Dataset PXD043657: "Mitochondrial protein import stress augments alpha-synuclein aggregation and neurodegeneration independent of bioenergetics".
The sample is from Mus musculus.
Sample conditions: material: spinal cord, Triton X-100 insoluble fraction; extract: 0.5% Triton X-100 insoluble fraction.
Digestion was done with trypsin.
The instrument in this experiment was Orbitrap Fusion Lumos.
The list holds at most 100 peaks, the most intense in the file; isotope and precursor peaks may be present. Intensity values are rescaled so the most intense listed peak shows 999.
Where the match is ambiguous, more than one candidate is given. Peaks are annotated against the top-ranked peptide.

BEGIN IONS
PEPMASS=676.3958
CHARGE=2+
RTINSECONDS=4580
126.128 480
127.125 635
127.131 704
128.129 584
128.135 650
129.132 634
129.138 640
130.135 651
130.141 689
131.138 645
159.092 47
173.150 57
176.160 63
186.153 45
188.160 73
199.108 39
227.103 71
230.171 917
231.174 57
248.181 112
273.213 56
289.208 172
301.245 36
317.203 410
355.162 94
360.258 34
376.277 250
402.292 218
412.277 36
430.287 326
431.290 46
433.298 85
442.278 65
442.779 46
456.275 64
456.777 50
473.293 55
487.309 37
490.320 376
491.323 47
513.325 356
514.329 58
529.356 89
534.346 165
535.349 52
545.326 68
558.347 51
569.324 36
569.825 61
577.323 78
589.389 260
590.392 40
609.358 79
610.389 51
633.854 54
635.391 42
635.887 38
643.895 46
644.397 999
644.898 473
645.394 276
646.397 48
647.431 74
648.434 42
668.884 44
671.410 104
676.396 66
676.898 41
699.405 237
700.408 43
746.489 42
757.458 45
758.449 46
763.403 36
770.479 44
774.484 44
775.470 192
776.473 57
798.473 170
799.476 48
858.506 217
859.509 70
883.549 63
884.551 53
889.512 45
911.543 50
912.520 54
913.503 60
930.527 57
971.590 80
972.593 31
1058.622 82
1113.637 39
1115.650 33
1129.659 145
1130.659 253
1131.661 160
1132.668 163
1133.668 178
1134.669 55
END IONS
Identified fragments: 376.277 y1 | 490.320 y2 | 589.389 y3 | 775.470 y4 | 317.203 b1 | 430.287 b2 | 577.323 b3 | 763.403 b4 | 473.293 y2-NH3 | 757.458 y4-H2O | 758.449 y4-NH3 | 858.506 y5-CH4SO | 971.590 y6-CH4SO | 412.277 b2-H2O | 513.325 b3-CH4SO | 699.405 b4-CH4SO | 798.473 b5-CH4SO | 912.520 b6-CH4SO | 289.208 a1 | 402.292 a2 | 644.397 prec-CH4SO++ | 676.396 prec++ | 159.092 imm. W | 230.171 intact tag | 126.128 tag reporter | 127.125 tag reporter | 127.131 tag reporter | 128.129 tag reporter | 128.135 tag reporter | 129.132 tag reporter | 129.138 tag reporter | 130.135 tag reporter | 130.141 tag reporter | 131.138 tag reporter | 231.174 intact tag 13C | 431.290 b2 13C | 491.323 y2 13C | 514.329 b3-CH4SO 13C | 590.392 y3 13C | 644.898 prec-CH4SO++ 13C | 645.394 prec-CH4SO++ 13C2 | 676.898 prec++ 13C | 700.408 b4-CH4SO 13C | 776.473 y4 13C | 799.476 b5-CH4SO 13C | 859.509 y5-CH4SO 13C | 972.593 y6-CH4SO 13C
Possible identities: {"(+229.16)-SLM(+15.99)WVNK(+229.16)": 0.99}
Mods: a TMT 6/10/11-plex tag on the N-terminus, oxidation on M3 and a TMT 6/10/11-plex tag on K7
Formula: C56[13C]8H104N12[15N]2O15S
Mass error: +2.6 ppm
Source protein: CB1 cannabinoid receptor-interacting protein 1 (Cnrip1, Q5M8N0)
Location: 154-160
Organism: Mus musculus
Measured neutral mass: 1350.777 Da
Order not fixed by the main ion series: none